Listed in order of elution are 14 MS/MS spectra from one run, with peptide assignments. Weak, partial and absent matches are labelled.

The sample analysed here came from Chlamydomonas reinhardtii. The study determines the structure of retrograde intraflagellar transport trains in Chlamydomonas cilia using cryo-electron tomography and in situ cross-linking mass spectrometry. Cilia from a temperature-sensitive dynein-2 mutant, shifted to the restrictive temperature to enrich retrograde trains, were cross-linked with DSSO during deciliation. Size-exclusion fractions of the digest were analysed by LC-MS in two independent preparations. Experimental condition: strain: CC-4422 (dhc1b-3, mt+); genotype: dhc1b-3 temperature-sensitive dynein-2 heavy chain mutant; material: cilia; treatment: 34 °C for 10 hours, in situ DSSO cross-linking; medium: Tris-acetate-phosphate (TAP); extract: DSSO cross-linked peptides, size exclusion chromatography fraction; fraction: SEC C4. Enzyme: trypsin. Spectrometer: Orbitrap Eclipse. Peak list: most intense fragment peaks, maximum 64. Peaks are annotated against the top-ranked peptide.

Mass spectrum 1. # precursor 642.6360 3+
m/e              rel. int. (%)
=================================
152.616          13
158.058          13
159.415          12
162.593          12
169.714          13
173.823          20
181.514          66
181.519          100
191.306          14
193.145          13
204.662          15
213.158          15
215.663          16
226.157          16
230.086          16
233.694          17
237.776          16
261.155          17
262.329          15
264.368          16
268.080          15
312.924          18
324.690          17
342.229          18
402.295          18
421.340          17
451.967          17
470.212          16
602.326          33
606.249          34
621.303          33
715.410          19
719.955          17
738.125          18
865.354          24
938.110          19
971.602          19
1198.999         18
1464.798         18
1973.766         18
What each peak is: 261.155 y(2), 602.326 y(5), 606.249 b(10)++, 621.303 precursor-CH4SO+++, 715.410 y(6)
Call: M(+15.99)STKEVDEQM(+15.99)LNVQNK 60%; or none of these 40%
Observed mass: 1924.886 Da

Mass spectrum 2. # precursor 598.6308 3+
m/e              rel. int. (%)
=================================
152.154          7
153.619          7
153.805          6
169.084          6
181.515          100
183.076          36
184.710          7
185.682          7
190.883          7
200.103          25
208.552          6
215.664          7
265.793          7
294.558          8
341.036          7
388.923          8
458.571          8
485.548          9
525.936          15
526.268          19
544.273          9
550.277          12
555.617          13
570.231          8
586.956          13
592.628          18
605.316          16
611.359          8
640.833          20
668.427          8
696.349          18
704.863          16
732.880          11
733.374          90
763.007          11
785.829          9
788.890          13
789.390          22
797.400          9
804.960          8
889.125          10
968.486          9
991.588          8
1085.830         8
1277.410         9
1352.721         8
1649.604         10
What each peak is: 592.628 precursor-H2O+++, 640.833 y(10)++, 696.349 y(11)-NH3++, 704.863 y(11)++, 968.486 b(8)
Call: M(+15.99)THKHAFVPC(+57.02)TRHR 60%; or none of these 40%
Observed mass: 1792.871 Da

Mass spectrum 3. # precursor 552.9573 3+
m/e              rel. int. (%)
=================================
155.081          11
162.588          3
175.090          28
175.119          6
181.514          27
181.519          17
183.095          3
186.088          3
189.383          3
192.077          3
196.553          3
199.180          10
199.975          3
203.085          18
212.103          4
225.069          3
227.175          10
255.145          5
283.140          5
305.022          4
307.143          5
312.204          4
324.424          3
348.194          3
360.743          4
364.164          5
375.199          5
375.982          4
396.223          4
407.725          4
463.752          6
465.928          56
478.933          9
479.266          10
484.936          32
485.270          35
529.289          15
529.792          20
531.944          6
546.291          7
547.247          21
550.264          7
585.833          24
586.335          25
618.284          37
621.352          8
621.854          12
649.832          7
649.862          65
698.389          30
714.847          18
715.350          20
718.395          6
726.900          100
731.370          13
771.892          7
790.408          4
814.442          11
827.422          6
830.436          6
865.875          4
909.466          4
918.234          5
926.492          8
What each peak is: 175.119 y(1), 375.199 y(3), 463.752 b(8)++, 547.247 y(5), 618.284 y(6), 698.389 b(6), 731.370 y(7), 827.422 b(7), 830.436 y(8), 909.466 b(8)-NH3, 926.492 b(8)
Call: QAEKQLEVLAGDEAR 95%
Monoisotopic mass: 1655.8479 Da
Mass error: +1.3 ppm
Backbone bonds with an ion: 7 of 14
Observed mass: 1655.850 Da

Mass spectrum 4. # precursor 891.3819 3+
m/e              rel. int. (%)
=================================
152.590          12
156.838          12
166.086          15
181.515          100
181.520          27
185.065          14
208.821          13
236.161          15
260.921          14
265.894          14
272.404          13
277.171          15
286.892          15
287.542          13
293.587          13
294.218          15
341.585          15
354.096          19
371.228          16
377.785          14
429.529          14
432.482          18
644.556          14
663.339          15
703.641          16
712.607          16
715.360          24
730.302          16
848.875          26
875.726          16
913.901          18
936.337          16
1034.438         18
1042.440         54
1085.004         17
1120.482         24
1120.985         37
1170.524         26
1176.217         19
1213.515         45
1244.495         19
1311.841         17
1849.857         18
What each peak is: 715.360 y(7), 848.875 y(15)++, 1042.440 y(18)++, 1120.482 y(20)++, 1120.985 y(20)++ isotope, 1170.524 y(11), 1213.515 y(22)++
Call: VM(+15.99)GEGVEEEPEYHPDQDPEEAAAK 90%
Monoisotopic mass: 2671.1232 Da
Mass error: +0.3 ppm
Backbone bonds with an ion: 6 of 23
Observed mass: 2671.124 Da

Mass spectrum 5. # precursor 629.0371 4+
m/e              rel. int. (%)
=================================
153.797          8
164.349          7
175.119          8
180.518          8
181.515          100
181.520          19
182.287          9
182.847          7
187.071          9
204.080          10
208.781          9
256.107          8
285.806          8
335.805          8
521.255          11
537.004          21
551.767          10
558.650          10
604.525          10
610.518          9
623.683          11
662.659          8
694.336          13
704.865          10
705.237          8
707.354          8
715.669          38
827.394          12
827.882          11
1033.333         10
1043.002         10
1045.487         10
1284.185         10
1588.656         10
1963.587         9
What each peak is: no assignments
Call: not identified
Observed mass: 2512.119 Da

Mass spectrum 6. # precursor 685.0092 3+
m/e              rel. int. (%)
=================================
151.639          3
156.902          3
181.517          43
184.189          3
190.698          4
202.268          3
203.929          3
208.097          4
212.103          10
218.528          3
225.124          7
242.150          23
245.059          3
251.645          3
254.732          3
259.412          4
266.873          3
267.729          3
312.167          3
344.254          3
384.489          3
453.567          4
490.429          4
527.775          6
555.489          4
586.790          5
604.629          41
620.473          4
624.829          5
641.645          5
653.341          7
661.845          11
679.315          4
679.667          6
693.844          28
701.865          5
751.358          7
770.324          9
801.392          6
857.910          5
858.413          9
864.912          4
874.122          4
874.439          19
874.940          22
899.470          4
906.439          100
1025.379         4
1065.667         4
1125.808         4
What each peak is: 225.124 b(2)-NH3, 242.150 b(2), 604.629 y(16)+++, 661.845 y(12)-CH4SO++, 693.844 y(12)++, 751.358 y(13)++, 857.910 y(15)++, 858.413 y(15)++ isotope, 874.439 y(16)-CH4SO++, 874.940 y(16)-CH4SO++ isotope, 906.439 y(16)++
Call: LQPNVDPSRLPEGQEM(+15.99)AR 60%; or none of these 40%
Observed mass: 2052.006 Da

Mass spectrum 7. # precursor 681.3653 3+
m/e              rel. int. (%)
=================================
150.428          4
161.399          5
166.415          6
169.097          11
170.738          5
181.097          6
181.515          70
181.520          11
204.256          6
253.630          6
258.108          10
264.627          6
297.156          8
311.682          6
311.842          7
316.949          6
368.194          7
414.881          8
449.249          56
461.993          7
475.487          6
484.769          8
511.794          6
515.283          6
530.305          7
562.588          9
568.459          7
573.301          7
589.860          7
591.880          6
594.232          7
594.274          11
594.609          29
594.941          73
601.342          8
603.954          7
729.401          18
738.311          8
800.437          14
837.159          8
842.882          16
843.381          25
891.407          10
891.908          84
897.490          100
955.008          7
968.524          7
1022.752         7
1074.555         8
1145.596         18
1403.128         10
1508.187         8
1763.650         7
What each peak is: no assignments
Call: none found
Observed mass: 2041.074 Da

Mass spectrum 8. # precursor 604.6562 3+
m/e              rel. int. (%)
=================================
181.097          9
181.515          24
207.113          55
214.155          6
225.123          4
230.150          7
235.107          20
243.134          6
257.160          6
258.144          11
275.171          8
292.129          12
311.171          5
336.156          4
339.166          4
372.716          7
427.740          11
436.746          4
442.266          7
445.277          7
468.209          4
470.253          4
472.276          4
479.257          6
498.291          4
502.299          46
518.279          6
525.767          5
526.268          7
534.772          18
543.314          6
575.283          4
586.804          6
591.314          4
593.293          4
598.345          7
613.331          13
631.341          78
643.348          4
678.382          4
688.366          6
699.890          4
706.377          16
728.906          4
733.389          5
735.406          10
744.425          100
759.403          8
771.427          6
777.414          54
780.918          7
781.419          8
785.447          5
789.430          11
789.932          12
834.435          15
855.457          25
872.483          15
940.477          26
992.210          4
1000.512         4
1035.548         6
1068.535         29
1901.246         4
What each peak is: no assignments
Call: not identified
Observed mass: 1810.947 Da

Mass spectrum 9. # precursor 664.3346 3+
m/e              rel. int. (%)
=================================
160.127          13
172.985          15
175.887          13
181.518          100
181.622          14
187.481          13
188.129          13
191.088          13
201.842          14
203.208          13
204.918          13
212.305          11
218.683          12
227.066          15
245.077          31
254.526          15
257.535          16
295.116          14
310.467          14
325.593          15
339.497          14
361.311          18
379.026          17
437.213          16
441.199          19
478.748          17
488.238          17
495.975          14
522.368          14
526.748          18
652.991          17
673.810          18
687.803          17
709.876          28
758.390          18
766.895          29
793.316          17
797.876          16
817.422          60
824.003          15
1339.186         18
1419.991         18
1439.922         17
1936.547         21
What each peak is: 227.066 b(2)-H2O, 245.077 b(2), 441.199 b(4)-H2O, 709.876 y(12)++, 758.390 y(13)-NH3++, 766.895 y(13)++, 817.422 y(14)++
Call: EDITNTYMHLTNVAIQK 85%; or none of these 15%
Monoisotopic mass: 1989.9830 Da
Mass error: -0.5 ppm
Backbone bonds with an ion: 4 of 16
Observed mass: 1989.982 Da

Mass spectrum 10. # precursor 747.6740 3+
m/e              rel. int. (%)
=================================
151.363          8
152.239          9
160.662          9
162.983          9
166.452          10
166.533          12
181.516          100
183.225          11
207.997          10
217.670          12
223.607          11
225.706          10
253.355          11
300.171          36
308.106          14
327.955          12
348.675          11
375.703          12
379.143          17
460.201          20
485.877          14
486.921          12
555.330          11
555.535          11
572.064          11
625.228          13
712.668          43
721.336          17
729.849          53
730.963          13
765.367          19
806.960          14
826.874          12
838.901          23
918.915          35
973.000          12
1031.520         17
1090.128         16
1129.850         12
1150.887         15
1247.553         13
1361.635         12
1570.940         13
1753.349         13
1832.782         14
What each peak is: no assignments
Call: unknown
Observed mass: 2240.000 Da

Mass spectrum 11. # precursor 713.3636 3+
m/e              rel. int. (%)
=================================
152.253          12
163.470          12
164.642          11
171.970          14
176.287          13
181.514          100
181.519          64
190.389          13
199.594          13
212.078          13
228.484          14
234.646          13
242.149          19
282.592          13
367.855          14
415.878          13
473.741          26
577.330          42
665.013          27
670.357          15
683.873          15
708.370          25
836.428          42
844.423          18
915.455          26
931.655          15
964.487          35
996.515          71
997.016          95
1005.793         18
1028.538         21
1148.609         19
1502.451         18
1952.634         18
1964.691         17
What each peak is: no assignments
Call: unassigned
Observed mass: 2137.069 Da

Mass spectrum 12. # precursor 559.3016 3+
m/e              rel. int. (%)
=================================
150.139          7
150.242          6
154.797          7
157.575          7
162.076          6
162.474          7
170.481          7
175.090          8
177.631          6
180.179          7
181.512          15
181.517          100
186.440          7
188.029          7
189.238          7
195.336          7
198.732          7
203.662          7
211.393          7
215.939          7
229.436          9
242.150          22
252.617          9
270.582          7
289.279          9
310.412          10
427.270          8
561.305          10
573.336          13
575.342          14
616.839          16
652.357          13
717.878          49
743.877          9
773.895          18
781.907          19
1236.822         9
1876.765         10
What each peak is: 242.150 b(2), 616.839 y(10)++, 652.357 y(11)++, 717.878 y(12)++, 781.907 y(13)++
Call: LQMAIADKWIEVMK 90%
Monoisotopic mass: 1674.8837 Da
Mass error: -0.4 ppm
Backbone bonds with an ion: 4 of 13
Observed mass: 1674.883 Da

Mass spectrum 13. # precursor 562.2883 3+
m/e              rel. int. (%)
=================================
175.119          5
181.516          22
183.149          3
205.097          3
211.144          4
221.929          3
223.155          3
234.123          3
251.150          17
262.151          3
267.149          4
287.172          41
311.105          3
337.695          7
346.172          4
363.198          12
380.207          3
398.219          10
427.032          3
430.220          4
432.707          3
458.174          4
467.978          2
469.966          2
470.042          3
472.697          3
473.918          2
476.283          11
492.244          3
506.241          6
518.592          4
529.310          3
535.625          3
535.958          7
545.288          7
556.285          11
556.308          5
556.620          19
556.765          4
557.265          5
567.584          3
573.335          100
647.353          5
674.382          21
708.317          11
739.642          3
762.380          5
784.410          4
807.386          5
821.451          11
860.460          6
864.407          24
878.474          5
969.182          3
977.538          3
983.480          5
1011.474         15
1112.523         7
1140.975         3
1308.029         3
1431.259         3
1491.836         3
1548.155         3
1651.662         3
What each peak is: no assignments
Call: unassigned
Observed mass: 1683.843 Da

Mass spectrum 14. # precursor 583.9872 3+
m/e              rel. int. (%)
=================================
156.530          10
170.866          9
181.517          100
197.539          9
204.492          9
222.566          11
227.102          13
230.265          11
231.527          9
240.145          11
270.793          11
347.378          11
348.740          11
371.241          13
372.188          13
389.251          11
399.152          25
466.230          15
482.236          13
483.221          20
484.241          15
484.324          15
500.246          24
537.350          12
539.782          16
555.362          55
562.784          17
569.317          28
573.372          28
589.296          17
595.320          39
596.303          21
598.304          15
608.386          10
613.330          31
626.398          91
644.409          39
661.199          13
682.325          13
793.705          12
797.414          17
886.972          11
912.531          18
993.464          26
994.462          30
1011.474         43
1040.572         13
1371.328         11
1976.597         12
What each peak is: no assignments
Call: unknown
Observed mass: 1748.940 Da